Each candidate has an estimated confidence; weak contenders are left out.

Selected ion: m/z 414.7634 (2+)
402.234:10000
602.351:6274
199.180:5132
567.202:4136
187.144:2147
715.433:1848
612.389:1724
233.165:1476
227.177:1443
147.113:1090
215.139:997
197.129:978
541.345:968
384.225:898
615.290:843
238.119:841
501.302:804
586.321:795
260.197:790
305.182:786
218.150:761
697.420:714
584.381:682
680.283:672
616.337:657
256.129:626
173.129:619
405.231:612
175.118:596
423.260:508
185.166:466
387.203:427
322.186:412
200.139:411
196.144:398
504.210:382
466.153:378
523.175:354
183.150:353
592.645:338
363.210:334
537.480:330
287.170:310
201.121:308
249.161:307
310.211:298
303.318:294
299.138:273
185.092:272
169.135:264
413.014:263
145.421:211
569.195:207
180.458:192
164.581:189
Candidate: LLTVPSAK (prob. 0.99)
Calculated monoisotopic mass: 827.5117 Da; Explained intensity: 64%; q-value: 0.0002; Residues whose order the peaks leave open: none
Ion assignments: 147.113 y1, 169.135 internal-VP-CO, 185.092 internal-PS, 187.144 internal-LT-CO, 197.129 internal-VP, 199.180 a2, 200.139 y2-H2O, 201.121 y2-NH3, 215.139 internal-LT, 218.150 y2, 227.177 b2, 238.119 internal-PSA-H2O, 256.129 internal-PSA, 287.170 y3-H2O, 305.182 y3, 310.211 b3-H2O, 384.225 y4-H2O, 402.234 y4, 501.302 y5, 602.351 y6, 697.420 y7-H2O, 715.433 y7

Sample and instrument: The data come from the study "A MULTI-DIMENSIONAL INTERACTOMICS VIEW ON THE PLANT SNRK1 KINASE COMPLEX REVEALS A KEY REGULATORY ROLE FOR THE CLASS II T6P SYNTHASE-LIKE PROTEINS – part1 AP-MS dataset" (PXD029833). Sample origin: Arabidopsis thaliana. The proteins had been digested by trypsin.